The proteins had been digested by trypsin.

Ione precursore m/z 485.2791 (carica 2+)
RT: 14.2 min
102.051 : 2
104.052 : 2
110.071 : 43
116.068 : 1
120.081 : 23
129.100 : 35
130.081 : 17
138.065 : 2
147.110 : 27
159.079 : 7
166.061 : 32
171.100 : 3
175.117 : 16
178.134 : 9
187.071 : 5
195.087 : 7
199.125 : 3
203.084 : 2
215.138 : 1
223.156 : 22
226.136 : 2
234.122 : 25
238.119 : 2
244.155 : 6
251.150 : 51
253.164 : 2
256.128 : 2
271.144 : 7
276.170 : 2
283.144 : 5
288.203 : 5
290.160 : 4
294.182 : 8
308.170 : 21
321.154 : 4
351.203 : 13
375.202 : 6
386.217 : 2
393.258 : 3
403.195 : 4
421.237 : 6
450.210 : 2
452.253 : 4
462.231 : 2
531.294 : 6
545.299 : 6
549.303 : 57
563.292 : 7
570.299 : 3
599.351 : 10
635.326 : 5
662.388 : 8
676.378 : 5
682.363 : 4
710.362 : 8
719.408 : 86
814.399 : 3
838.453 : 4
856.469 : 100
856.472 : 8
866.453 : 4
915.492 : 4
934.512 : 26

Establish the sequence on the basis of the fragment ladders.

Charge 2+ and m/z 485.2791 put the neutral mass of the precursor at 968.544 Da.

Reading from the C-terminal end, the y series starts at water plus a proton (19.018):
y1 147.110: +128.092 = K
y2 294.182: +147.072 = F
y3 351.203: +57.021 = G
y4 452.253: +101.050 = T
y5 549.303: +97.050 = P
y6 662.388: +113.085 = L/I
y7 719.408: +57.020 = G
y8 856.469: +137.061 = H
Last y -> MH+ (whole peptide): 113.08 = L/I

b ions: N-terminus first, starting mass one proton (1.007):
b2 251.150: +250.143 = a mass that would fit H + L/I
b3 308.170: +57.020 = G
b? 676.378: +368.208 = a gap of unknown composition
Remainder from the last b ion to MH+ minus water: 275.16 = a mass that would fit F + K

LHGLPTGFK is the matched peptide, and its calculated mass is 968.544 Da. These steps cannot tell L from I.

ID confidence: 0.99
Peak labels:
y1: 147.110
y2: 294.182
y3: 351.203
y4: 452.253
y5: 549.303
y6: 662.388
y7: 719.408
y8: 856.469
b2: 251.150
b3: 308.170
b7: 676.378
y2-H2O: 276.170
y5-H2O: 531.294
y8-H2O: 838.453
b3-H2O: 290.160
a2: 223.156
int(HG): 195.087
int(PTG-H2O): 238.119
int(PTG): 256.128
int(PTGF): 403.195
imm H: 110.071
imm F: 120.081